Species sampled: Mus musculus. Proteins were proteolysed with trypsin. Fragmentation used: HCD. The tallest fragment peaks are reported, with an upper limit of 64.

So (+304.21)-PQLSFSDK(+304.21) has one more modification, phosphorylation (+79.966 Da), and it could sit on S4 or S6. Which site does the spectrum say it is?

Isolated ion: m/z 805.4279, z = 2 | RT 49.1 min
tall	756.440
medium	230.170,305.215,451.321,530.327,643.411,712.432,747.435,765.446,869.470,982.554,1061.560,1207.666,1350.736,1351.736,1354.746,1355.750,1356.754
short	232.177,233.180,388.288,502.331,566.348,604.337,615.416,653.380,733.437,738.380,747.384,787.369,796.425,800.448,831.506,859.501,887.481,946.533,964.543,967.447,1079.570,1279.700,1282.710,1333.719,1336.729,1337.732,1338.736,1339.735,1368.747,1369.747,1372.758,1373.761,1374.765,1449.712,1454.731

The ion evidence from y3+ at 653.380 and y4+ at 800.448 matches a modified S4 and not a modification on S6. Modified at S4: (+304.21)-PQLS(+79.97)FSDK(+304.21).

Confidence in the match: high, 99%
Assigned peaks: 305.22 whole tag, 451.32 y1+, 502.33 a2+, 530.33 b2+, 566.35 y2+, 615.42 a3+, 643.41 b3+, 653.38 y3+, 712.43 b4-H3PO4+, 756.44 precursor-H3PO4++, 796.43 precursor-H2O++, 800.45 y4+, 859.50 b5-H3PO4+, 869.47 y5-H3PO4+, 946.53 b6-H3PO4+, 967.45 y5+, 982.55 y6-H3PO4+, 1061.56 b7-H3PO4+